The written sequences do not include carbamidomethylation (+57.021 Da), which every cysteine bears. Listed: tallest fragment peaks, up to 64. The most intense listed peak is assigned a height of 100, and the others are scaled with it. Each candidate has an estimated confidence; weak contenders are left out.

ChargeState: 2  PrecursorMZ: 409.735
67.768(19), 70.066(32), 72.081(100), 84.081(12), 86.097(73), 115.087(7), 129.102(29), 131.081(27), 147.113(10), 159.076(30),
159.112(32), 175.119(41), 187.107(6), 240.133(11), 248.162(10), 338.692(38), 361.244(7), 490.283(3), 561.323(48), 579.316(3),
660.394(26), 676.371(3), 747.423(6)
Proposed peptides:
1) ASVAELTK, probability 99%
Mods: none
Molecular formula: C35H63N9O13
Calculated mass: 817.4545 Da
Bond coverage: 7 of 7
Species: Pseudomonas putida
Fragment matches: 72.081 [V immonium], 84.081 [K-NH3 immonium], 86.097 [L/I immonium], 129.102 [y1-H2O], 131.081 [a2], 147.113 [y1], 159.076 [b2], 159.112 [internal SV-CO], 187.107 [internal SV], 240.133 [b3-H2O], 248.162 [y2], 361.244 [y3], 490.283 [y4], 561.323 [y5], 660.394 [y6], 747.423 [y7]

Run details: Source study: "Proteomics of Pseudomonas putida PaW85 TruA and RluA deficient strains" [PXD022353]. The sample originates from Pseudomonas putida KT2440. Recorded for this sample: strain: PaW85 (KT2440 isogenic); material: whole cells; genotype: wild type; medium: M9 glucose + casamino acids; time: mid-log phase. Protease used: trypsin. Spectra were acquired on LTQ Orbitrap XL.